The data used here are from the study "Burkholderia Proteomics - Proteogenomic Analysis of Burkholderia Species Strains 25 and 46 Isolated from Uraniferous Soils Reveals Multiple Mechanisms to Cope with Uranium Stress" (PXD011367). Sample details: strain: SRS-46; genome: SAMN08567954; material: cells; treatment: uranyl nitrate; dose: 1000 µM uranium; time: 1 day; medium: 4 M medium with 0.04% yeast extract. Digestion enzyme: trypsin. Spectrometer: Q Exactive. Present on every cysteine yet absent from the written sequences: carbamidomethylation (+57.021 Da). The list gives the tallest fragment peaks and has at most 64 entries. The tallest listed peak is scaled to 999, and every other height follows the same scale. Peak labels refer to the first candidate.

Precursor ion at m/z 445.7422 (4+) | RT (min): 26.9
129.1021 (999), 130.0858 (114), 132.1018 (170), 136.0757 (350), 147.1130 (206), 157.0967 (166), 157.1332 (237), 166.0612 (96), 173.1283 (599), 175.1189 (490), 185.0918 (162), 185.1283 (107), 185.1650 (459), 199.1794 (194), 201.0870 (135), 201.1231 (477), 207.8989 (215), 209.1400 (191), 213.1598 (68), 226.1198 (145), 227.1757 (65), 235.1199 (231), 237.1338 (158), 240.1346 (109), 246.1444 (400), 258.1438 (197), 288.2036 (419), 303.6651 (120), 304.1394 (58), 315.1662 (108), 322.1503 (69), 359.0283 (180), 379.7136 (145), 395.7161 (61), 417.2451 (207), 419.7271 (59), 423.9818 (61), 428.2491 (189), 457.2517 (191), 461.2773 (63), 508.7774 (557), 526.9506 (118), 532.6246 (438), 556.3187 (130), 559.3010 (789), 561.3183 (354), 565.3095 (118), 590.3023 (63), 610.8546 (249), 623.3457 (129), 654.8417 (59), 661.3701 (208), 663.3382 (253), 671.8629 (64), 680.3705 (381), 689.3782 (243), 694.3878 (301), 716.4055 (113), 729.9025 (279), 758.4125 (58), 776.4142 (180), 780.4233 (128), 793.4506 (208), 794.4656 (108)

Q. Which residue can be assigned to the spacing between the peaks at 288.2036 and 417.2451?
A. The two peaks differ by 129.0415; this matches glutamate (E), residue mass 129.0426.

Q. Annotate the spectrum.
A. 157.0967 a2+ | 175.1189 y1+ | 185.0918 b2+ | 288.2036 y2+ | 304.1394 b3-H2O+ | 322.1503 b3+ | 417.2451 y3+ | 423.9818 y14++++ | 508.7774 y8++ | 532.6246 y13+++ | 559.3010 y9++ | 623.3457 y10++ | 671.8629 y11-NH3++ | 680.3705 y11++ | 729.9025 y12++

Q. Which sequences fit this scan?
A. SPHVNKTSRDQLEIR
Assignment confidence: confident